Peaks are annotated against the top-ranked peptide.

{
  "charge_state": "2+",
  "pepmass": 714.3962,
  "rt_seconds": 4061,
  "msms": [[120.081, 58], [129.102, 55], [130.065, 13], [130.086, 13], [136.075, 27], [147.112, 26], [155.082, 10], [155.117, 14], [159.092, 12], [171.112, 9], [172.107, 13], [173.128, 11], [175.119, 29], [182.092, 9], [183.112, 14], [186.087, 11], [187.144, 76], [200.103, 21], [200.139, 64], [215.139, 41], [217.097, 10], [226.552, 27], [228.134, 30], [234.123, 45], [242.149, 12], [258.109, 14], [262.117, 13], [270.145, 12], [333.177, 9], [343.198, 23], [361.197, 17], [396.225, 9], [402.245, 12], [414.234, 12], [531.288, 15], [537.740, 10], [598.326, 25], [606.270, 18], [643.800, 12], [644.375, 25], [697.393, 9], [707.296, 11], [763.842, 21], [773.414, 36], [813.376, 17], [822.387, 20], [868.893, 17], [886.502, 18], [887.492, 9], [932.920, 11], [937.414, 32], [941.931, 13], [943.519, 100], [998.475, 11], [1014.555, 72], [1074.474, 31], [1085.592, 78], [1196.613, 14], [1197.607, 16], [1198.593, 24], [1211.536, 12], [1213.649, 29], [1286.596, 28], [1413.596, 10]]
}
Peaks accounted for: y1 +R (175.119), y3 +NI (402.245), y4 +E (531.288), y5 +I (644.375), y6 +E (773.414), y7 +L (886.502), y8 +G (943.519), y9 +A (1014.555), y10 +A (1085.592), y11 +Q (1213.649), b2 +TL (215.139), b3 +Q (343.198), b4 +A (414.234), y11-H2O²⁺ (598.326), b4-H2O (396.225), a2 (187.144), int GL (171.112), int QA-CO (172.107), int QA (200.103), int NI-CO (200.139), int NI (228.134), int LQ (242.149)
Putative peptide: TLQAAGLEIENIR
Reliability: 99%
Elemental formula: C61H106N18O21
Monoisotopic mass: 1426.7780 Da
Species: Fervidobacterium pennivorans
Probable co-eluting peptide: NFEQVLSDHHDAFNEWR, charge 3, m/z 715.32; its peaks: b2 (262.117), y2 (361.197), y6 (822.387), y7 (937.414), y8 (1074.474), y9 (1211.536), y11 (1413.596)

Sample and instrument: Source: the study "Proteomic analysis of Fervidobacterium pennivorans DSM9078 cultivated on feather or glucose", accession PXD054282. organism=Fervidobacterium pennivorans DSM 9078. Sample conditions: strain: DSM 9078; genome: CP003260. Digested with trypsin. What were the spectra measured on? Orbitrap Exploris 480.